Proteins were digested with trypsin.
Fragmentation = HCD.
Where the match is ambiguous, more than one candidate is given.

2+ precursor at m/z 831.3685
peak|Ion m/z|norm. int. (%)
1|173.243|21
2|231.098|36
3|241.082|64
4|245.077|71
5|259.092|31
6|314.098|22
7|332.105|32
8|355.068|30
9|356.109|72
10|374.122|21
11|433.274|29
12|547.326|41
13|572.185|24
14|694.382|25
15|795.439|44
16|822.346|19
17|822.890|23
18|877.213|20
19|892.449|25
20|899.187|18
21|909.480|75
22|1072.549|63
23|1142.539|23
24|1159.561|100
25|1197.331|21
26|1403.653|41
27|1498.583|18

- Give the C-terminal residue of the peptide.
  Lysine [K].

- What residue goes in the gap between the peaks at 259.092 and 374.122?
  The gap comes to 115.030. The residue that fits is aspartate (D), residue mass 115.027.

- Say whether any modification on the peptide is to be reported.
  No, none.

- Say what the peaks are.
  y4 = 433.274, y5 = 547.326, y6 = 694.382, y7 = 795.439, y8 = 909.480, y9 = 1072.549, y10 = 1159.561, y12 = 1403.653, b2 = 259.092, b3 = 374.122, y8-NH3 = 892.449, y10-NH3 = 1142.539, b2-H2O = 241.082, b3-H2O = 356.109, b5-H2O = 572.185, b13-NH3 = 1498.583, a2 = 231.098, internal ED = 245.077

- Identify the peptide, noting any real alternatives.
  EEDESYNTFNGTKK 99%

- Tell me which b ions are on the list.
  b2 and b3.